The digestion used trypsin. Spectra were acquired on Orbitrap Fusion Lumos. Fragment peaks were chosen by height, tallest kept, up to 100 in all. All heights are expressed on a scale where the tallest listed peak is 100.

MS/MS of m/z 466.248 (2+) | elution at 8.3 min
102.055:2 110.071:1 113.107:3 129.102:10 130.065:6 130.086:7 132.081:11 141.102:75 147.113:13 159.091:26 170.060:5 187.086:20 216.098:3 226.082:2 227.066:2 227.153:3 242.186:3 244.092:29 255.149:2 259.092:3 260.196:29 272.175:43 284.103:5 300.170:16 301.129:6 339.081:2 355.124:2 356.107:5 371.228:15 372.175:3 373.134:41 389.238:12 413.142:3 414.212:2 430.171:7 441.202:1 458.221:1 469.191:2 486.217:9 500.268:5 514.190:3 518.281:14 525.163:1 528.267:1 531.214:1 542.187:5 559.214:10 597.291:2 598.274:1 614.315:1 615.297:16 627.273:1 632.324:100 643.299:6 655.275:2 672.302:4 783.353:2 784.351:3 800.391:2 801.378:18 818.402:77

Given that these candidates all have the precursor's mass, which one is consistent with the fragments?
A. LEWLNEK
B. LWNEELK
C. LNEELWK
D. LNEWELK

B.

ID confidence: near certain, 99%
Peak assignments: 147.113 y1; 260.196 y2; 389.238 y3; 518.281 y4; 632.324 y5; 818.402 y6; 300.170 b2; 414.212 b3; 672.302 b5; 129.102 y1-H2O; 130.086 y1-NH3; 242.186 y2-H2O; 371.228 y3-H2O; 500.268 y4-H2O; 614.315 y5-H2O; 615.297 y5-NH3; 800.391 y6-H2O; 801.378 y6-NH3; 655.275 b5-NH3; 272.175 a2; 216.098 NE-CO internal; 226.082 NE-H2O internal; 244.092 NE internal; 259.092 EE internal; 301.129 WN internal; 355.124 NEE-H2O internal; 372.175 EEL internal; 373.134 NEE internal; 430.171 WNE internal; 486.217 NEEL internal; 559.214 WNEE internal; 102.055 immonium E; 159.091 immonium W